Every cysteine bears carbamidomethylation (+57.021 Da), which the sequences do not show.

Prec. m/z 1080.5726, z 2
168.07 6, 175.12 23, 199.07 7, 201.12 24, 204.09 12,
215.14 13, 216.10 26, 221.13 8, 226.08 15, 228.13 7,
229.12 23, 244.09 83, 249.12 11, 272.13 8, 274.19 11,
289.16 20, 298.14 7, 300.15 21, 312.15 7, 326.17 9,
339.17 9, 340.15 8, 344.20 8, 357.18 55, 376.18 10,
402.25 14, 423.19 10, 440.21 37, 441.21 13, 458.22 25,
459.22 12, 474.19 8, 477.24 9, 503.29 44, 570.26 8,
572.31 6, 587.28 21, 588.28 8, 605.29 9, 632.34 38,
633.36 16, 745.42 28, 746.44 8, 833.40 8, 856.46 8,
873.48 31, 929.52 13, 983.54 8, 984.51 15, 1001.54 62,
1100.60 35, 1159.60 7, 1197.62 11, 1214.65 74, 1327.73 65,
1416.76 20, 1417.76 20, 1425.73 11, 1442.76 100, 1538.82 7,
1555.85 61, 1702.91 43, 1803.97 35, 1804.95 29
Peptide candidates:
1. NELTFLDLNVQQIETLNR - near certain, 99%
Calculated monoisotopic mass: 2159.1222 Da | From protein: UTP--glucose-1-phosphate uridylyltransferase (DPMN_088447, A0A9D4QXW2) | Protein's organism: Dreissena polymorpha | Measured neutral mass: 2159.131 Da
Ions assigned:
168.07 6 none, 175.12 23 y1+, 199.07 7 none, 201.12 24 int(LD-CO), 204.09 12 none,
215.14 13 int(LT), 216.10 26 a2+, 221.13 8 int(TF-CO), 226.08 15 b2-H2O+, 228.13 7 int(LN),
229.12 23 int(LD), 244.09 83 b2+, 249.12 11 int(TF), 272.13 8 y2-NH3+, 274.19 11 none,
289.16 20 y2+, 298.14 7 none, 300.15 21 none, 312.15 7 none, 326.17 9 none,
339.17 9 b3-H2O+, 340.15 8 b3-NH3+, 344.20 8 none, 357.18 55 b3+, 376.18 10 int(FLD),
402.25 14 y3+, 423.19 10 none, 440.21 37 b4-H2O+, 441.21 13 none, 458.22 25 b4+,
459.22 12 none, 474.19 8 none, 477.24 9 int(TFLD), 503.29 44 y4+, 570.26 8 none,
572.31 6 none, 587.28 21 b5-H2O+, 588.28 8 none, 605.29 9 b5+, 632.34 38 y5+,
633.36 16 none, 745.42 28 y6+, 746.44 8 none, 833.40 8 b7+, 856.46 8 none,
873.48 31 y7+, 929.52 13 none, 983.54 8 none, 984.51 15 y8-NH3+, 1001.54 62 y8+,
1100.60 35 y9+, 1159.60 7 b10+, 1197.62 11 y10-NH3+, 1214.65 74 y10+, 1327.73 65 y11+,
1416.76 20 none, 1417.76 20 none, 1425.73 11 y12-NH3+, 1442.76 100 y12+, 1538.82 7 y13-NH3+,
1555.85 61 y13+, 1702.91 43 y14+, 1803.97 35 y15+, 1804.95 29 none

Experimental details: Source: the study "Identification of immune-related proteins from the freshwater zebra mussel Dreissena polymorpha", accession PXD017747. Sample species: Dreissena polymorpha. The protease used was trypsin. Spectra from Q Exactive HF.